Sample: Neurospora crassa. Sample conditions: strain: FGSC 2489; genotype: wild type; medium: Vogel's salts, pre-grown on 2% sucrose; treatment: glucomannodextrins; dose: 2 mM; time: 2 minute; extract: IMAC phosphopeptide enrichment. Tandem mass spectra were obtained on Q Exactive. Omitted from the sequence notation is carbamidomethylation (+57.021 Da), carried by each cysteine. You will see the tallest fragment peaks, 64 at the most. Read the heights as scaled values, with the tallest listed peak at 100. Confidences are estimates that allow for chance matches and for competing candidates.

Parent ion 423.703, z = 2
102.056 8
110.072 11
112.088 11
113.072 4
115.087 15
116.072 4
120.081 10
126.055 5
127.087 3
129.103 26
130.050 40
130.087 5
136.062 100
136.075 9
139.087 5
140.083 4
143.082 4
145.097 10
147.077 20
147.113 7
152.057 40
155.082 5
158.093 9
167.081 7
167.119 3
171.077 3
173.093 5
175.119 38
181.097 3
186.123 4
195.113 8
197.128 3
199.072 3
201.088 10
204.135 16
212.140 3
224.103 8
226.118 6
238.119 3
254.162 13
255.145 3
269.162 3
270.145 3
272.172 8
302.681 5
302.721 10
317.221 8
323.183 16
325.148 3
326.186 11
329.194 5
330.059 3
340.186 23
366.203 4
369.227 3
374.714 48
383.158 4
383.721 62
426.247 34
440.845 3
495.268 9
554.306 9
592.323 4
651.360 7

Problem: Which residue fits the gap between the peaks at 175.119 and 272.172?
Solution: Subtraction gives 97.053, which matches the residue mass of proline (P) (97.053).

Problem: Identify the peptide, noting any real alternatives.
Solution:
  RS(+79.97)PPGPR: 98%

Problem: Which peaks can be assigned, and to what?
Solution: 112.09 [imm. R-NH3] | 158.09 [y1-NH3] | 175.12 [y1] | 254.16 [y2-H2O] | 255.15 [y2-NH3] | 272.17 [y2] | 323.18 [b3-H3PO4] | 329.19 [y3] | 374.71 [p-H3PO4^2] | 426.25 [y4] | 592.32 [y6-H3PO4]

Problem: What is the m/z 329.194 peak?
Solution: The peak at m/z 329.194 is y3: the last 3 residues (GPR), charge 1+.